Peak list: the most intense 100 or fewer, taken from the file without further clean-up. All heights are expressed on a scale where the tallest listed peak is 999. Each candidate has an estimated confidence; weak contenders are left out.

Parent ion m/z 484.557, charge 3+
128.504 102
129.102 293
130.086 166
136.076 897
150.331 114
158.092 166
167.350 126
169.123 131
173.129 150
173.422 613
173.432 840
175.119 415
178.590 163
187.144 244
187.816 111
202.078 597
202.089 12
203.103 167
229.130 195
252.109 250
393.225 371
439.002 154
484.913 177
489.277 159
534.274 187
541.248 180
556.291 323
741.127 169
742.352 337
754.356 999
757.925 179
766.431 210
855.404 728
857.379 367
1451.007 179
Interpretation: TENHIDGEYFAR (highly likely, 90%)
PTMs: none | Molecular formula: C63H90N18O22 | Matched intensity: 31% | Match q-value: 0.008 | Protein: AMP deaminase (LOC106566847, A0A1S3LIP2) | Measured neutral mass: 1450.649 Da | Residues the ladder does not order: T1-I5, G7-E8, F10-A11
Annotated peaks:
136.076: imm(Y)
158.092: y1-NH3+
175.119: y1+
203.103: a2+
229.130: y2-NH3+
393.225: y3+
556.291: y4+
742.352: y6+
857.379: y7+

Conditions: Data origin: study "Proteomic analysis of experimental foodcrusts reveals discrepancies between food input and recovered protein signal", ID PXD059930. Salmon, beef fat and beetroot were mixed in 20% steps (21 mixtures), cooked repeatedly in ceramic vessels and the charred foodcrust was sampled after the 1st, 5th and 9th cooking and after 52 days of burial. Proteomics tested how well the recovered proteins reflect the food input. This deposit holds a few food reference runs and a foodcrust run. The protease here was trypsin. Fragment spectra were generated by HCD and measured on Orbitrap Fusion.